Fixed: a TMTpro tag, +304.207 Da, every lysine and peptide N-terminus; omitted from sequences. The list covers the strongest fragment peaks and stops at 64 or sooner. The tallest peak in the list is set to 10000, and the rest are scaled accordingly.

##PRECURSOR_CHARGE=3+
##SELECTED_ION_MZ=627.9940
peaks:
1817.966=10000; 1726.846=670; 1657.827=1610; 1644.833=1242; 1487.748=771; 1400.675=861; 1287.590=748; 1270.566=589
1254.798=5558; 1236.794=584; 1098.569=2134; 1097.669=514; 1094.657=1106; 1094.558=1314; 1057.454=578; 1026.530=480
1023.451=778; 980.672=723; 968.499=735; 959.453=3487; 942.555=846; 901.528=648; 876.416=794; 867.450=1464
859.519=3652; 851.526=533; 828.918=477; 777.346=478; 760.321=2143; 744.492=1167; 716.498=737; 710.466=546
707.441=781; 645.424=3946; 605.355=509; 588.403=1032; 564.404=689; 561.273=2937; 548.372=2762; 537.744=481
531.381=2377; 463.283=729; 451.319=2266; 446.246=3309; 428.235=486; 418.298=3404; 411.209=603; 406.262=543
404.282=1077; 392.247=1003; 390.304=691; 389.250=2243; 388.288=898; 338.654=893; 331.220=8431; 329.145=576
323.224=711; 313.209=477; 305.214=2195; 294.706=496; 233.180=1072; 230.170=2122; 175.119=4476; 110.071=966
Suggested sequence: LIGGVDM[Oxidation]VTDDDRR (0.99)
Modified residues: oxidation on M7; Chemical formula: C71[13C]7H133N21[15N]2O28S; Monoisotopic mass: 1880.9587 Da; Share of listed intensity explained: 50%; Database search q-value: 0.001; Source protein: Fatty acid synthase (Fasn, P19096); Protein positions: 26-39; Organism: Mus musculus; Order not shown by the fragments: none
Marked peaks:
* 175.119 = y1
* 305.214 = whole tag
* 313.209 = y2-H2O
* 329.145 = internal GGVD
* 331.220 = y2
* 338.654 = y5++
* 390.304 = a1
* 418.298 = b1
* 428.235 = y3-H2O
* 446.246 = y3
* 531.381 = b2
* 561.273 = y4
* 588.403 = b3
* 645.424 = b4
* 716.498 = a5
* 744.492 = b5
* 760.321 = y6-NH3
* 777.346 = y6
* 859.519 = b6
* 876.416 = y7
* 942.555 = b7-CH4SO
* 959.453 = y8-CH4SO
* 1023.451 = y8
* 1287.590 = y12-CH4SO
* 1400.675 = y13-CH4SO
* 1487.748 = b12-CH4SO

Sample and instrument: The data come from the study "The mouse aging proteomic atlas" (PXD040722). The biological source of the sample is Mus musculus. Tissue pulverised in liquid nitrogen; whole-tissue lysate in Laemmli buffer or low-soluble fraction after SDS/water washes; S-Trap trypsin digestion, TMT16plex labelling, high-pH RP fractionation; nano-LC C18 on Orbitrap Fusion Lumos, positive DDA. Recorded for this sample: strain: C57BL/6J; genotype: wild type; mixed in run: ages 6, 15, 24 and 30 months. Protein cleavage by trypsin. Tandem mass spectra were obtained on Orbitrap Fusion Lumos.